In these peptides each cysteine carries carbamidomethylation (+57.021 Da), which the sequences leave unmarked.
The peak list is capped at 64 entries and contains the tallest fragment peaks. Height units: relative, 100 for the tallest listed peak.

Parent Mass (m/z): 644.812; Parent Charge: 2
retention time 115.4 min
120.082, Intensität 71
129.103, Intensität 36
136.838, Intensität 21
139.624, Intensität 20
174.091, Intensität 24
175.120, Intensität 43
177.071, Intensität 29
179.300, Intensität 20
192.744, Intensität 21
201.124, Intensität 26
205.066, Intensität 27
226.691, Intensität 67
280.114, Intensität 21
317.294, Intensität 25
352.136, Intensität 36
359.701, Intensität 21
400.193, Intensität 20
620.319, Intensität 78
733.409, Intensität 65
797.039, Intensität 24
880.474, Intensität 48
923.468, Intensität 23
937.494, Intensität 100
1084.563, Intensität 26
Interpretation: M[Oxidation]GFGFISMINR
Estimated confidence: confident, 99%
Other possibilities: none
PTMs: oxidation on M1
Elemental formula: C57H89N15O15S2
Calculated mass: 1287.6104 Da
Intensity explained: 62%
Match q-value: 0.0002
Species: Homo sapiens
Measured neutral mass: 1287.609 Da
Stretches of unproven order: M1-G2, S7-N10
What each peak is:
- 120.082: immonium F
- 175.120: y1
- 177.071: a2
- 201.124: int IS
- 205.066: b2
- 352.136: b3
- 620.319: y5
- 733.409: y6
- 880.474: y7
- 937.494: y8
- 1084.563: y9

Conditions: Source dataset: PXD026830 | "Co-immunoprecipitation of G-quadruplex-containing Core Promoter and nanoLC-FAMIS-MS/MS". Source species: Homo sapiens. Recorded for this sample: strain: HEK293T; material: nuclear extract; extract: pull-down with biotinylated G4-containing core promoter DNA; treatment: TMPyP4; dose: 20 µM. Digestion enzyme: trypsin. Spectra from Orbitrap Exploris 480, fragmentation method HCD.